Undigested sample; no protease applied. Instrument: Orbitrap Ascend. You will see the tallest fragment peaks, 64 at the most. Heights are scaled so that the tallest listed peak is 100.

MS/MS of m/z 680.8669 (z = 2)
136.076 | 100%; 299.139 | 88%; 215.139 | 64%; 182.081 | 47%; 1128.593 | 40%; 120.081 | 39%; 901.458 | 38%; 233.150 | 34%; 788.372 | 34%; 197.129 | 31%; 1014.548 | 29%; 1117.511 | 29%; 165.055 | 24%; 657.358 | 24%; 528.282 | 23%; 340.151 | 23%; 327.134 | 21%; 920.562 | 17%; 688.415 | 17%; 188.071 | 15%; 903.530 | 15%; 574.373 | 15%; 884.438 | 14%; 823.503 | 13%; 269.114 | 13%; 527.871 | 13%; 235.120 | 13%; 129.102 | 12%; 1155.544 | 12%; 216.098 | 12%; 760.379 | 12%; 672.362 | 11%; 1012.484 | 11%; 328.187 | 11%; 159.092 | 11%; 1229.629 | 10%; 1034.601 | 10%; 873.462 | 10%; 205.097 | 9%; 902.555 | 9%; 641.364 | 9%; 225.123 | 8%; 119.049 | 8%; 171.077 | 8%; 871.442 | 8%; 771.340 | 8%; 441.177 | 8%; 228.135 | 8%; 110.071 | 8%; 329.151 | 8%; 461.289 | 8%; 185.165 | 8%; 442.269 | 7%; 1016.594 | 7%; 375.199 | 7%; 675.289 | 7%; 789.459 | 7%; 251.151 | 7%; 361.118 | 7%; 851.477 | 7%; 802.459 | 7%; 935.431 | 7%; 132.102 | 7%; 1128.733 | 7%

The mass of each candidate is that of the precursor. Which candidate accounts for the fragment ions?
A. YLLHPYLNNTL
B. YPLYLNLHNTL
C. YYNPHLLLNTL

C fits best.

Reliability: 0.99
Ion assignments:
y1 132.102
y2 233.150
y7 823.503
y8 920.562
y9 1034.601
b2 327.134
b3 441.177
b5 675.289
b6 788.372
b7 901.458
b8 1014.548
b9 1128.593
b10 1229.629
y2-H2O 215.139
y4-H2O 442.269
y8-H2O 902.555
y8-NH3 903.530
y9-H2O 1016.594
b6-NH3 771.340
b7-NH3 884.438
a2 299.139
a6 760.379
a7 873.462
internal-NT 216.098
internal-LN 228.135
internal-PH 235.120
internal-HL 251.151
internal-PHLL 461.289
internal-PHLLL 574.373
internal-PHLLLN 688.415
imm(H) 110.071
imm(Y) 136.076